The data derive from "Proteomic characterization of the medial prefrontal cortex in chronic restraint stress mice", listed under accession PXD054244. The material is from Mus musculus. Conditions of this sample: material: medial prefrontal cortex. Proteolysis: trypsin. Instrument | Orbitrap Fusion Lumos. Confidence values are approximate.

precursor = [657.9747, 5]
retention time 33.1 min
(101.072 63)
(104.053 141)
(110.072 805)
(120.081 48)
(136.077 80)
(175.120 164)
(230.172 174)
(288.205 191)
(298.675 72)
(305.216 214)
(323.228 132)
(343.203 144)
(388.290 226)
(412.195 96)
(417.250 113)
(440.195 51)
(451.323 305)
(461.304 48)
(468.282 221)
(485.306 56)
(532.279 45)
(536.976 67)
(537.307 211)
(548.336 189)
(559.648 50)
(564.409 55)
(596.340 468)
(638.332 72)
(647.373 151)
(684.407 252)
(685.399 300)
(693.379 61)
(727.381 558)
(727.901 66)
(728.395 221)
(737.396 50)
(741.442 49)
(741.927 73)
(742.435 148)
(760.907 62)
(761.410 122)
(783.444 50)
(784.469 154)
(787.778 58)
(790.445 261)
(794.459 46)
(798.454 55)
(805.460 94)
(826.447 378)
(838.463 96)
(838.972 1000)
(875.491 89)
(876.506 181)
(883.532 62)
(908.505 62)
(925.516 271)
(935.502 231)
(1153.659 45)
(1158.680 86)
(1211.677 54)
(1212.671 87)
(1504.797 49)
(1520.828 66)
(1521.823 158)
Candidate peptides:
1. [TMTpro]-YQMVVHK[TMTpro]DPPDK[TMTpro]PTVSQFTR	high
PTMs: a TMTpro tag on the N-terminus, a TMTpro tag on K7 and a TMTpro tag on K12 | Chemical formula: C130[13C]21H240N32[15N]6O40S | Theoretical neutral mass: 3284.8161 Da | Mass error: +6.4 ppm | Cleavages seen: 13 of 19 | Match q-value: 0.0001 | Precursor neutral mass: 3284.837 Da
Assignments:
(101.072 63) "immonium Q"
(104.053 141) "immonium M"
(110.072 805) "immonium H"
(120.081 48) "immonium F"
(136.077 80) "immonium Y"
(175.120 164) "y1"
(230.172 174) "none"
(288.205 191) "none"
(298.675 72) "none"
(305.216 214) "whole tag"
(323.228 132) "none"
(343.203 144) "none"
(388.290 226) "none"
(412.195 96) "none"
(417.250 113) "none"
(440.195 51) "none"
(451.323 305) "none"
(461.304 48) "none"
(468.282 221) "b1"
(485.306 56) "none"
(532.279 45) "none"
(536.976 67) "none"
(537.307 211) "b8³⁺"
(548.336 189) "int K[TMTpro]D"
(559.648 50) "y12³⁺"
(564.409 55) "none"
(596.340 468) "b2"
(638.332 72) "y5"
(647.373 151) "none"
(684.407 252) "y9²⁺"
(685.399 300) "int HK[TMTpro]D"
(693.379 61) "none"
(727.381 558) "b3"
(727.901 66) "none"
(728.395 221) "none"
(737.396 50) "y6"
(741.442 49) "none"
(741.927 73) "y10²⁺"
(742.435 148) "none"
(760.907 62) "none"
(761.410 122) "none"
(783.444 50) "none"
(784.469 154) "int VHK[TMTpro]D"
(787.778 58) "y15³⁺"
(790.445 261) "y11²⁺"
(794.459 46) "none"
(798.454 55) "a4"
(805.460 94) "b8²⁺"
(826.447 378) "b4"
(838.463 96) "none"
(838.972 1000) "y12²⁺"
(875.491 89) "none"
(876.506 181) "none"
(883.532 62) "none"
(908.505 62) "b5-NH3"
(925.516 271) "b5"
(935.502 231) "y8"
(1153.659 45) "none"
(1158.680 86) "none"
(1211.677 54) "none"
(1212.671 87) "none"
(1504.797 49) "none"
(1520.828 66) "none"
(1521.823 158) "none"